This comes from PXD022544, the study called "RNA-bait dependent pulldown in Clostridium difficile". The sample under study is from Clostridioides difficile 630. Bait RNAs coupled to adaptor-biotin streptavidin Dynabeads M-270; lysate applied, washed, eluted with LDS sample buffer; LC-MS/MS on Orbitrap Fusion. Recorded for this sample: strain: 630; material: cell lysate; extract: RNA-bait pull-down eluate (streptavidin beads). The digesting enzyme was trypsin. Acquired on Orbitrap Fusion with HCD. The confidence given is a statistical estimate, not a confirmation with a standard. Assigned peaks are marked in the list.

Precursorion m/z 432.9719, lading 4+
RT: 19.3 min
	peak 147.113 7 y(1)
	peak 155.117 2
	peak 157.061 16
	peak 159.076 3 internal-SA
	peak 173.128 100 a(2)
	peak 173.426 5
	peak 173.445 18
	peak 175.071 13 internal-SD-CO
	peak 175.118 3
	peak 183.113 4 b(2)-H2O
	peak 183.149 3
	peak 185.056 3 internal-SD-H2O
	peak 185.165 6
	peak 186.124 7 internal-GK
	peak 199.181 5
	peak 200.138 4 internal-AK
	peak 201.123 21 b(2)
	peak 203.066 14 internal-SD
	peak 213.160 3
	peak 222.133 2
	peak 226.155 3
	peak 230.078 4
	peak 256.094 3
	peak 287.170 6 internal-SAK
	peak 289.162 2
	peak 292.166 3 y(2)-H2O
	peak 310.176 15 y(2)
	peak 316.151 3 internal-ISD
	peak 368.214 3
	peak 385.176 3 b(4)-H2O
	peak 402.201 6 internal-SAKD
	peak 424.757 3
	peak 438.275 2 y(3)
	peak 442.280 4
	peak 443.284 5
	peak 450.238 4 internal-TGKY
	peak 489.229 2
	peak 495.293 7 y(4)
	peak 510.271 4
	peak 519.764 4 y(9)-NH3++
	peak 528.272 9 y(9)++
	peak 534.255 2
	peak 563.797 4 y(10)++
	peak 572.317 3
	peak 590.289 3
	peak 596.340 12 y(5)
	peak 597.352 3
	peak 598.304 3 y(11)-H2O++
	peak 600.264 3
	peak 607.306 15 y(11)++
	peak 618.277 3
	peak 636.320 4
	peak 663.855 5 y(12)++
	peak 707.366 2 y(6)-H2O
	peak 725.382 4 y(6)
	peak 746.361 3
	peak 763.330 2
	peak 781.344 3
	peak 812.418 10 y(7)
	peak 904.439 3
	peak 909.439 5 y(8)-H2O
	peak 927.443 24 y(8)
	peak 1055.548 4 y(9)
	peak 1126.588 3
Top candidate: SISDISAKDSETGKYK
Match confidence: 99%
Theoretical neutral mass: 1727.8578 Da; Matched intensity: 72%; Protein: Cell wall binding protein cwp2 (cwp2, Q183M5); Position in protein: 270-285; Organism: Clostridioides difficile; Order not shown by the fragments: S1-I2, S3-D4